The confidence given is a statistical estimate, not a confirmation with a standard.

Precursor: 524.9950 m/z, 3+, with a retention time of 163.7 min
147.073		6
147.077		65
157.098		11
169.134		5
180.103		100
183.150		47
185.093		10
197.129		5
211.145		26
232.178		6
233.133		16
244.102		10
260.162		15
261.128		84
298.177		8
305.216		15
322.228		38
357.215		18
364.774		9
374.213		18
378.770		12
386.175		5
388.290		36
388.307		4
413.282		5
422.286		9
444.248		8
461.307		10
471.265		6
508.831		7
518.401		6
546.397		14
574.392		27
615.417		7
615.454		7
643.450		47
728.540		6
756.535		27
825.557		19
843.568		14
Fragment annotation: 147.08 = y1 | 197.13 = b2-CH4SO | 233.13 = a2 | 260.16 = y2 | 261.13 = b2 | 298.18 = int(ISP) | 305.22 = intact tag | 357.22 = y3 | 374.21 = b3 | 444.25 = y4 | 471.27 = b4 | 508.83 = b6²⁺ | 643.45 = int(PLK(tmtpro)) | 756.54 = int(IPLK(tmtpro)) | 843.57 = int(PLK(tmtpro)IS)
Interpretation: IM(ox)IPLK(tmtpro)ISPLQ (99%)
Modified residues: oxidation on M2 and a TMTpro tag on K6; Explained intensity: 45%; Backbone bonds with an ion: 8 of 10; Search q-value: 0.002; Organism: Mus musculus; Observed mass: 1571.963 Da; Stretches of unproven order: I1-M2, L5-K6

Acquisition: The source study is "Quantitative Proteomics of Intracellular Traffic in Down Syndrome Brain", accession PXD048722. The sample comes from Mus musculus. Experimental condition: strain: Ts65Dn x B6C3F1 offspring; material: cerebral cortex synaptic fraction; extract: Triton-insoluble synaptic fraction. Protease: trypsin. Instrument used: Orbitrap Fusion.